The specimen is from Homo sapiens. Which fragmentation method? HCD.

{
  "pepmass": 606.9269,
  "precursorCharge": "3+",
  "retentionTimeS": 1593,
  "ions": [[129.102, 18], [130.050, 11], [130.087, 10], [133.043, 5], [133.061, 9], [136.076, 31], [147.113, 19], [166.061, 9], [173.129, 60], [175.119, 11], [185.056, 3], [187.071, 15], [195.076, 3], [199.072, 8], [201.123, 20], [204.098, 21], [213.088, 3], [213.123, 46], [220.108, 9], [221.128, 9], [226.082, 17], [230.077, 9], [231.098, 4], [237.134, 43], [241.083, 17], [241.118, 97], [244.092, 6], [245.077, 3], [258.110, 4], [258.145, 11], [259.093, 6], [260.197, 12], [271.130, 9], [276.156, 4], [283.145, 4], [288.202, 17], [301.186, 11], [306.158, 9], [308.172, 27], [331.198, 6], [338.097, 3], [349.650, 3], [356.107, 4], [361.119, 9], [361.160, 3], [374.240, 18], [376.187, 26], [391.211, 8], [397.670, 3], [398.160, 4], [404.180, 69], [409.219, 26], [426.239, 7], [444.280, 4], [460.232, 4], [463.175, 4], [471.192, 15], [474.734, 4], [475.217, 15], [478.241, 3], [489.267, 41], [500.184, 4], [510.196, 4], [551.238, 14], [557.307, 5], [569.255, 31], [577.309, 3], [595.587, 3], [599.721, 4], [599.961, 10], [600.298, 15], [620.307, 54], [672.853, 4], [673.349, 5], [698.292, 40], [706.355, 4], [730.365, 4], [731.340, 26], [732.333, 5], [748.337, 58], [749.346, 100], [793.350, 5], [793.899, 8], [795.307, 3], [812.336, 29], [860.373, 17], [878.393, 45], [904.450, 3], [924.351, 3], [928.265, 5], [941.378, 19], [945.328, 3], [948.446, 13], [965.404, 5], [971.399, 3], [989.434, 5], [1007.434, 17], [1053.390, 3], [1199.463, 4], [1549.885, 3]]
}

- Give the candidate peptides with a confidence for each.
    VHATC[Carbamidomethyl]ENEEEMDNLK (99%)

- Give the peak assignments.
  147.113	y1
260.197	y2
374.240	y3
489.267	y4
620.307	y5
749.346	y6
878.393	y7
1007.434	y8
237.134	b2
308.172	b3
409.219	b4
569.255	b5
698.292	b6
349.650	b6 2+
812.336	b7
941.378	b8
471.192	b8 2+
1199.463	b10
129.102	y1-H2O
130.087	y1-NH3
731.340	y6-H2O
860.373	y7-H2O
391.211	b4-H2O
551.238	b5-H2O
795.307	b7-NH3
397.670	b7-H2O 2+
398.160	b7-NH3 2+
924.351	b8-NH3
1053.390	b9-NH3
226.082	internal EN-H2O
230.077	internal DN
231.098	internal EE-CO
241.083	internal EE-H2O
244.092	internal EN
259.093	internal EE
361.119	internal MDN
133.043	immonium C(cam)

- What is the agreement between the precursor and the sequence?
  theoretical_mz=606.9259; error=+1.6 ppm.

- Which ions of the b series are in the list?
  b2, b3, b4, b5, b6, b7, b8 and b10.

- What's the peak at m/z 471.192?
  The signal at m/z 471.192 is annotated b8 2+: the first 8 residues (VHATCENE), charge 2+.